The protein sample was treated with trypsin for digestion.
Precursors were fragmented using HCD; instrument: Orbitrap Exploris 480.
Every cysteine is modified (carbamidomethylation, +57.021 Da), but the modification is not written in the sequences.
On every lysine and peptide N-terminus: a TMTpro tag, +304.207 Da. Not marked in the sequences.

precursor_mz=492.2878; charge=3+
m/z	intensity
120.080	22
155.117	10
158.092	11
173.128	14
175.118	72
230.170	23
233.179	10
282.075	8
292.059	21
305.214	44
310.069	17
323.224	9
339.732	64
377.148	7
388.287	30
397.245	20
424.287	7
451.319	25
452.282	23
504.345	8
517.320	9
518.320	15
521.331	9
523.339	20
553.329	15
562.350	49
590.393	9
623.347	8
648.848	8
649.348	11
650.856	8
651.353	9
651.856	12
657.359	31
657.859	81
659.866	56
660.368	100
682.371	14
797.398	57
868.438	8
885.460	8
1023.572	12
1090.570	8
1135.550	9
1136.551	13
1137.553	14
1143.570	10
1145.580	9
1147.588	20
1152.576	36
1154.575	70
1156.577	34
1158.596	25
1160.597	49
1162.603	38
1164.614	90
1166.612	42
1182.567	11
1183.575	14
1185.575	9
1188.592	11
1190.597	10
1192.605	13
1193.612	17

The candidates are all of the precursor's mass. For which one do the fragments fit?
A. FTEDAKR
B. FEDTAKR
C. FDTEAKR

A. Per candidate, the matched b and y ions number 9 for A, 6 for B and 6 for C.

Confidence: 0.99
Annotation:
| m/z | ion |
|---|---|
| 120.08 | Imm-F |
| 158.09 | y1-NH3 |
| 175.12 | y1 |
| 305.21 | intact tag |
| 339.73 | y3^2 |
| 397.25 | y4^2 |
| 424.29 | a1 |
| 452.28 | b1 |
| 553.33 | b2 |
| 590.39 | y2-NH3 |
| 682.37 | b3 |
| 797.40 | b4 |
| 868.44 | b5 |
| 1023.57 | y6 |